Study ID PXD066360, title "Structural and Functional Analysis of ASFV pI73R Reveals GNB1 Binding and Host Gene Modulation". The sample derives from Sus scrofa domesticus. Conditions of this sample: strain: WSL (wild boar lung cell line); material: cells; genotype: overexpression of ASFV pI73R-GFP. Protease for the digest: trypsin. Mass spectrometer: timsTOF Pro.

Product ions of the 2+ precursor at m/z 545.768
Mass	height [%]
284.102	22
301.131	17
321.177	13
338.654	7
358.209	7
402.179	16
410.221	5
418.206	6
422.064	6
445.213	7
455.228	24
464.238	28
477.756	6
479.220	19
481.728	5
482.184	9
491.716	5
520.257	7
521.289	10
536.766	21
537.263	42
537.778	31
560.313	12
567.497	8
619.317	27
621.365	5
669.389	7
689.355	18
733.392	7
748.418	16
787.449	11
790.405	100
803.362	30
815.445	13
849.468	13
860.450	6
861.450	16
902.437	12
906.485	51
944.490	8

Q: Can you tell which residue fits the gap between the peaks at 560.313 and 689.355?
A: gap=129.042; residue=glutamate (E); residue mass=129.043

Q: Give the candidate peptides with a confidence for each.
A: YHTESLQGR
Assignment confidence: 0.99
Could also be: none close

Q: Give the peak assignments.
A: y7+ 790.405 | precursor-NH3++ 537.263 | y8++ 464.238 | y8-H2O++ 455.228 | precursor-H2O++ 536.766 | y6+ 689.355 | b2+ 301.131 | b3+ 402.179 | y5+ 560.313